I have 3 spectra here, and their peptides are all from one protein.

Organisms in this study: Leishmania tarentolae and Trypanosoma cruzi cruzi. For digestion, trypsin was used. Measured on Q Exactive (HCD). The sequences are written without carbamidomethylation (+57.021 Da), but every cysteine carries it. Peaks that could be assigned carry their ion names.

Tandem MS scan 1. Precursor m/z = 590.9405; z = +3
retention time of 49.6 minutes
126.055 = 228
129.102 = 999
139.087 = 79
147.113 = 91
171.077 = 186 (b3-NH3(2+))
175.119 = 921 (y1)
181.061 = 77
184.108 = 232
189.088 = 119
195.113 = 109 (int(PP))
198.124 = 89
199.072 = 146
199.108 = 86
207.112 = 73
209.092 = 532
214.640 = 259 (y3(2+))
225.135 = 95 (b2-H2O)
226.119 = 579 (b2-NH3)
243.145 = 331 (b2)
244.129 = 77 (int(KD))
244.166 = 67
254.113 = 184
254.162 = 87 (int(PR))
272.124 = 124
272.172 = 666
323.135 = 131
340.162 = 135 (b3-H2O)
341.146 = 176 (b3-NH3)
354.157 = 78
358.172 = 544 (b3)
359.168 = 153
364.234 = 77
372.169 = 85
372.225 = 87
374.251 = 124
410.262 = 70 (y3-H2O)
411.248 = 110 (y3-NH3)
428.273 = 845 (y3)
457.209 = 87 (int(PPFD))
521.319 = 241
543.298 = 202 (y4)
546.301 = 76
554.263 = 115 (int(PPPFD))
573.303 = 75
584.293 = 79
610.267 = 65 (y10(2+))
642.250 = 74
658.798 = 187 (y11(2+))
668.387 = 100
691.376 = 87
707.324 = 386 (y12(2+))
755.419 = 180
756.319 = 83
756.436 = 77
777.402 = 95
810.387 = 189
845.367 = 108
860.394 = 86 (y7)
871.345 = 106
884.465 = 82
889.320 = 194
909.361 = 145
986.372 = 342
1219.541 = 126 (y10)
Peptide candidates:
1. NKDPPPFDSDDDPRR (confidence 0.99)
Another precursor seems to contribute: ESGDDRPKESFFAKR/3 at m/z 590.29, with y3 374.251, y4 521.319, y5 668.387, y6 755.419, y7 884.465

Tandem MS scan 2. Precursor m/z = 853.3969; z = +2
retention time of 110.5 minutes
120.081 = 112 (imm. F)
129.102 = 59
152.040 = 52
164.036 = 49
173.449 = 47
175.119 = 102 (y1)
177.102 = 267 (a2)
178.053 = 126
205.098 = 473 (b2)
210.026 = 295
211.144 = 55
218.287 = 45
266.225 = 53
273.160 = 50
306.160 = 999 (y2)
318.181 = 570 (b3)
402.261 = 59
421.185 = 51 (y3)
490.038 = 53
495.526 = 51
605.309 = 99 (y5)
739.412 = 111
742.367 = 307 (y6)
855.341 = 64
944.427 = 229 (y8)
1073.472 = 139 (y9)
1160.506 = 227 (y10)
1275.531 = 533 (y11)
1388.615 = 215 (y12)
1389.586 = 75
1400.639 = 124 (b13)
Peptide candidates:
1. GFLLDSESDHALDMR (confidence 0.99)

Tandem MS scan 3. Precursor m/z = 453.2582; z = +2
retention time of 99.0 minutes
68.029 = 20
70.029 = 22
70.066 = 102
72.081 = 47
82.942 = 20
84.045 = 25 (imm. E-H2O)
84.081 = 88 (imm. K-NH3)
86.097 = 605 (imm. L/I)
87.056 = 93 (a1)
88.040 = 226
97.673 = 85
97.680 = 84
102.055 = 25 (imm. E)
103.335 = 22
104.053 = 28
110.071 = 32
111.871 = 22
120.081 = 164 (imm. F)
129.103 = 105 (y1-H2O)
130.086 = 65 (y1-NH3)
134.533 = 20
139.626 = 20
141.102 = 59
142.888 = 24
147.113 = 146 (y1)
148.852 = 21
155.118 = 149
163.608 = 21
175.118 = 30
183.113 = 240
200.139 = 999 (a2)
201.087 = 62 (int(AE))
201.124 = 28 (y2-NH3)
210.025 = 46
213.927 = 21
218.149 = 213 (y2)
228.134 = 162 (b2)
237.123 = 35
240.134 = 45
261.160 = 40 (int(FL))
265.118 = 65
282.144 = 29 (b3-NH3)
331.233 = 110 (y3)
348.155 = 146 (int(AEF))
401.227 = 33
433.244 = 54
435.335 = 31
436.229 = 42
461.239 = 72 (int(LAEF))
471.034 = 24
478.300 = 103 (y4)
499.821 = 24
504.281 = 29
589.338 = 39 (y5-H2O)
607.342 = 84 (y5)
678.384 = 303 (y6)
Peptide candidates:
1. NLAEFLAK (confidence 0.99)

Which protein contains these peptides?
S-adenosyl-methyltransferase mraW-like protein (LtaPh_2314700, A0A640KHI7, Leishmania tarentolae).

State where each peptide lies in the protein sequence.
NLAEFLAK (41-48), GFLLDSESDHALDMR (233-247), NKDPPPFDSDDDPRR (476-490).

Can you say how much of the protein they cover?
In residues: 38 of 490, or 8%.